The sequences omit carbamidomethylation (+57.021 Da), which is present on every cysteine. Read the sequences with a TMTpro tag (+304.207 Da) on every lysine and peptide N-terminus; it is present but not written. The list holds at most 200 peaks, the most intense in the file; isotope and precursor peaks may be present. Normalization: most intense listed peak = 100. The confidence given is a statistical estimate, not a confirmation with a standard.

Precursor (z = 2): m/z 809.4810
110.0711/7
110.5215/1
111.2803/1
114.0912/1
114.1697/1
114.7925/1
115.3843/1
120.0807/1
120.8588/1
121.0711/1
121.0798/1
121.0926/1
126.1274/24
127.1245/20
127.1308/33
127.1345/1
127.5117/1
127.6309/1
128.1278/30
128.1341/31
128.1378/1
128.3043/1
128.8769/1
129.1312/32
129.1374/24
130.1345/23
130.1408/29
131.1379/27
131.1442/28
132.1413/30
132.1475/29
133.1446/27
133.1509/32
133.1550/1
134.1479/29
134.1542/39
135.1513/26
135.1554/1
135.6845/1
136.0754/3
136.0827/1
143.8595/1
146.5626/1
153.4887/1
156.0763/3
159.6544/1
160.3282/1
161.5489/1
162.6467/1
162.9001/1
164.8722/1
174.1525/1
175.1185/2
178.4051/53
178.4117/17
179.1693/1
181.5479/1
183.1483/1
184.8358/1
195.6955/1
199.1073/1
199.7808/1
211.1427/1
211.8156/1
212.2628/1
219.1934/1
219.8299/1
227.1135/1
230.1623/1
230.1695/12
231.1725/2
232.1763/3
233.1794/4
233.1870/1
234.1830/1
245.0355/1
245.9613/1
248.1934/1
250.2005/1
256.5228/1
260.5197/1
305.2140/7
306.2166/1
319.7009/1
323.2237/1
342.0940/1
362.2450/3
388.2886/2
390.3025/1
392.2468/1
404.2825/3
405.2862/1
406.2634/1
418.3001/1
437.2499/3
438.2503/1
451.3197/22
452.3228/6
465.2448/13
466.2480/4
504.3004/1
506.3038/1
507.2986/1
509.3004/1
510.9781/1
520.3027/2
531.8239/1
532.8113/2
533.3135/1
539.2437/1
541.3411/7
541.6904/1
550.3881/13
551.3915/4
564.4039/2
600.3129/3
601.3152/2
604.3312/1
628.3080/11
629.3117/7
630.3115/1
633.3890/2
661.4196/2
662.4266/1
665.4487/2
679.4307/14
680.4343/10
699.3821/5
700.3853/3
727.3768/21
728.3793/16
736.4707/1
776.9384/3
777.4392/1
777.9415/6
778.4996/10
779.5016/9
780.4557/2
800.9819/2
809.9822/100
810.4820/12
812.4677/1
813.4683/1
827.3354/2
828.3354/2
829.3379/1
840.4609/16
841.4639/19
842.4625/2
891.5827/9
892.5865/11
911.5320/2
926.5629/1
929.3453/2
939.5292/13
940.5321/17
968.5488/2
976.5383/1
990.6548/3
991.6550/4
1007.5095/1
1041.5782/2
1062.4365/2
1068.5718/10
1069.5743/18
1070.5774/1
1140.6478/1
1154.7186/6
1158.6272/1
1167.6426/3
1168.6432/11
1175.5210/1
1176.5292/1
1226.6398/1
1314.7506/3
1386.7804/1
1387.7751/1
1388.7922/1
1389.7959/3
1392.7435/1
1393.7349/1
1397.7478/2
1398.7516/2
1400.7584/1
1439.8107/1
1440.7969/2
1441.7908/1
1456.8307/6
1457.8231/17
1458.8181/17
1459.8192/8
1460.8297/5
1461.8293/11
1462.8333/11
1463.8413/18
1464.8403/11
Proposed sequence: CYVLVEVK
Confidence: 99%
Modifications: only the fixed ones | Monoisotopic mass: 1616.9457 Da | Mass error: +1.1 ppm | Explained intensity: 59% | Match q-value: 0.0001 | Source protein: Unconventional myosin-IXb (MYO9B, Q13459) | Residues: 62-69 | Taxon: Homo sapiens | Neutral mass: 1616.947 Da | Residues the ladder does not order: none
Fragment ions:
reporter ion 134.15
reporter ion 127.13
reporter ion 133.15
reporter ion 129.13
reporter ion 128.13
reporter ion 132.14
reporter ion 128.13
reporter ion 132.15
reporter ion 130.14
reporter ion 134.15
reporter ion 131.14
reporter ion 133.14
reporter ion 131.14
reporter ion 135.15
reporter ion 126.13
reporter ion 129.14
reporter ion 130.13
y1 451.32
b3 727.38
reporter ion 127.12
b3 iso1 728.38
b4 840.46
y3 679.43
b1 465.24
y2 550.39
b5 939.53
b2 628.31
y3 iso1 680.43
b6 1068.57
y4 778.50
y5 891.58
y4 iso1 779.50
b2 iso1 629.31
intact tag 305.21
y1 iso1 452.32
a3 699.38
y2 iso1 551.39
b1 iso1 466.25
b7 1167.64
imm. Y 136.08
y6 990.65
a1 437.25
a2 600.31
a3 iso1 700.39
y3-H2O 661.42
a5 911.53
reporter ion 128.14
reporter ion 127.13
y3-H2O iso1 662.43
intact tag iso1 306.22
a4 812.47
a1 iso1 438.25
b2 iso2 630.31
reporter ion 133.16
reporter ion 135.16

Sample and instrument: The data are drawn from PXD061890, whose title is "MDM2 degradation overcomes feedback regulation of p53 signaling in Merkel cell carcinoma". The specimen is from Homo sapiens. The protein sample was treated with trypsin for digestion. Fragmentation was carried out by HCD, with Orbitrap Fusion Lumos as the instrument.